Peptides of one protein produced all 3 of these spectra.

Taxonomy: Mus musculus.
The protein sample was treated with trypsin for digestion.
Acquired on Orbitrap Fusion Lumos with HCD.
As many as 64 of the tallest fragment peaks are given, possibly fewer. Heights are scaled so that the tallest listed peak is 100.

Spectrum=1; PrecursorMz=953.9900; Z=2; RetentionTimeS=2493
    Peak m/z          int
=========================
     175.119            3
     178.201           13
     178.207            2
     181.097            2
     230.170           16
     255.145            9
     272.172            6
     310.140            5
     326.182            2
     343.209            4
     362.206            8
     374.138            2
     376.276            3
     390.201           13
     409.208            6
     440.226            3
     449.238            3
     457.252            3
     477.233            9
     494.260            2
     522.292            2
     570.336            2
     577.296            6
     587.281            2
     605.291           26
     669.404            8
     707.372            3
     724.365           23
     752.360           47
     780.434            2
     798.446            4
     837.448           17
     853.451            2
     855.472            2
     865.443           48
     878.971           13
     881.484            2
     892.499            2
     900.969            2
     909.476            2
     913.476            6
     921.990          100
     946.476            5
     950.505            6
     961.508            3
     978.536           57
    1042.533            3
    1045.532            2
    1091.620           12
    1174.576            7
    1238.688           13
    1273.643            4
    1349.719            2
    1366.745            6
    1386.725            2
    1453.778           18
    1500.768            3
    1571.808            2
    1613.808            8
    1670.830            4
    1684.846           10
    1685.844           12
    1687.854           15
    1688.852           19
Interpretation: [+229.1629]-C[+57.0215]SQFIPM[+15.9949]EVINAPR
How sure: 0.98
Ion assignments:
mz,ion
175.119,y1
272.172,y2
343.209,y3
457.252,y4
570.336,y5
669.404,y6
798.446,y7
1042.533,y9
390.201,b1
477.233,b2
605.291,b3
752.360,b4
865.443,b5
255.145,y2-NH3
326.182,y3-NH3
440.226,y4-NH3
780.434,y7-H2O
881.484,y8-CH4SO
978.536,y9-CH4SO
1091.620,y10-CH4SO
1238.688,y11-CH4SO
1366.745,y12-CH4SO
1453.778,y13-CH4SO
587.281,b3-H2O
1045.532,b7-CH4SO
1174.576,b8-CH4SO
1273.643,b9-CH4SO
1386.725,b10-CH4SO
1500.768,b11-CH4SO
1571.808,b12-CH4SO
362.206,a1
449.238,a2
577.296,a3
724.365,a4
837.448,a5
921.990,prec-CH4SO++
374.138,int(PM[+15.9949]E)
230.170,cleaved tag

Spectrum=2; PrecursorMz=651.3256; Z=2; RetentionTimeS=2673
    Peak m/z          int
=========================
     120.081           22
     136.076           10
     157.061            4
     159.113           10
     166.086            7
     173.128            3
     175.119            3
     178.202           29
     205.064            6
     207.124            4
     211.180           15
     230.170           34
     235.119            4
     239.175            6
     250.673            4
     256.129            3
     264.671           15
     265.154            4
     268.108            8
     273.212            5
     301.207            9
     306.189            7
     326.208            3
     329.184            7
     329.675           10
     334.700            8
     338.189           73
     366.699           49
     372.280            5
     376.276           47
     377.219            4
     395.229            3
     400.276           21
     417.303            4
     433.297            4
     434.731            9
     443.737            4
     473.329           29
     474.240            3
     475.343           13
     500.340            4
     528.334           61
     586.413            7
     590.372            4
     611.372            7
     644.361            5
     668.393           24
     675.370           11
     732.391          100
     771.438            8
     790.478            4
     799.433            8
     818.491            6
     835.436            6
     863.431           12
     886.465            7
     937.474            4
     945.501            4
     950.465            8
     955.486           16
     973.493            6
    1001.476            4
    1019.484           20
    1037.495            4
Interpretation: [+229.1629]-AVQM[+15.9949]GMSSVF
How sure: 0.99
Ion assignments:
mz,ion
166.086,y1
265.154,y2
301.207,b1
400.276,b2
528.334,b3
675.370,b4
732.391,b5
863.431,b6
950.465,b7
1037.495,b8
611.372,b4-CH4SO
668.393,b5-CH4SO
799.433,b6-CH4SO
886.465,b7-CH4SO
973.493,b8-CH4SO
1019.484,b8-H2O
273.212,a1
372.280,a2
500.340,a3
835.436,a6
120.081,F immonium
230.170,cleaved tag

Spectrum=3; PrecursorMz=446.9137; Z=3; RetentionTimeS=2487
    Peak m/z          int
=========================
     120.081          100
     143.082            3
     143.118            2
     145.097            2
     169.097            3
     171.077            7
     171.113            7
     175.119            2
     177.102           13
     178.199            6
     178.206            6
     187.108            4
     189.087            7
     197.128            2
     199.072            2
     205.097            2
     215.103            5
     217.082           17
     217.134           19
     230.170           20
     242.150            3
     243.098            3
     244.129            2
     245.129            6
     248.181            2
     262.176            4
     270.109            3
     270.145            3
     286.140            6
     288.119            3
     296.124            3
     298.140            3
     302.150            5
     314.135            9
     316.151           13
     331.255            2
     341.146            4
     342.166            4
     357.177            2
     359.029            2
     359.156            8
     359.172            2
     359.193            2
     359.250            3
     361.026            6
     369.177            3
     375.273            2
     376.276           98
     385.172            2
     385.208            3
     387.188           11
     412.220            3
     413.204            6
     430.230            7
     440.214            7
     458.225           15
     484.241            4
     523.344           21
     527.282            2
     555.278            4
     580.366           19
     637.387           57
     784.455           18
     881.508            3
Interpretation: TDVAAPFGGFK[+229.1629]
How sure: 0.99
Ion assignments:
mz,ion
376.276,y1
523.344,y2
262.176,y2++
580.366,y3
637.387,y4
784.455,y5
881.508,y6
217.082,b2
316.151,b3
387.188,b4
458.225,b5
555.278,b6
359.250,y1-NH3
199.072,b2-H2O
298.140,b3-H2O
369.177,b4-H2O
440.214,b5-H2O
189.087,a2
359.193,a4
430.230,a5
527.282,a6
143.082,int(AA)
143.118,int(VA-CO)
169.097,int(AP)
171.113,int(VA)
177.102,int(FG-CO)
187.108,int(DV-CO)
205.097,int(FG)
215.103,int(DV)
217.134,int(PF-CO)
242.150,int(VAA)
245.129,int(PF)
286.140,int(DVA)
302.150,int(PFG)
357.177,int(DVAA)
359.172,int(PFGG)
120.081,F immonium
230.170,cleaved tag

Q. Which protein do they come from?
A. Cytosolic 10-formyltetrahydrofolate dehydrogenase (Aldh1l1, Q8R0Y6).

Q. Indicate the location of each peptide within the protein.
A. CSQFIPMEVINAPR (86-99), AVQMGMSSVF (691-700), TDVAAPFGGFK (866-876).

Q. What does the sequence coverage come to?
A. 35 of its 902 residues (4%).